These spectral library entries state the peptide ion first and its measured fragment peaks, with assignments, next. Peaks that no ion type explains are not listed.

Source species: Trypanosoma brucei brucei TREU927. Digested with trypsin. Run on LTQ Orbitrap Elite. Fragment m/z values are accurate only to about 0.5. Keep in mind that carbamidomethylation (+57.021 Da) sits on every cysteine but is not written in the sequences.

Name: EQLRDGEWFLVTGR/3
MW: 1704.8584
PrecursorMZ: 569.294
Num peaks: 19
232.11 15 y2
333.21 42 y3
346.87 14 y6++
432.27 100 y4
433.39 10 y4 iso1
439.87 16 y7++
507.84 34 b8++
545.39 70 y5
546.51 19 y5 iso1
624.44 8 b5-H2O
628.81 48 b10-H2O++
637.93 66 b10++
678.54 22 b11-H2O++
687.60 21 b11++
692.49 24 y6
693.55 8 y6 iso1
725.28 15 y12++
738.24 22 b12++
1014.59 14 b8
Probability correct: 99%

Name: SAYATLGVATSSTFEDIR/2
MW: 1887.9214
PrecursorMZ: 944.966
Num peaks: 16
646.31 23 b7-H2O
745.48 39 b8-H2O
763.56 16 b8
780.52 41 y6
816.50 36 b9-H2O
834.59 19 b9
867.44 49 y7
954.59 22 y8
1004.57 37 b11-H2O
1055.56 86 y9
1108.62 23 y10-H2O
1109.44 18 y10-H2O iso1
1126.61 100 y10
1225.82 23 y11
1282.75 63 y12
1486.66 14 b15
Probability correct: 99%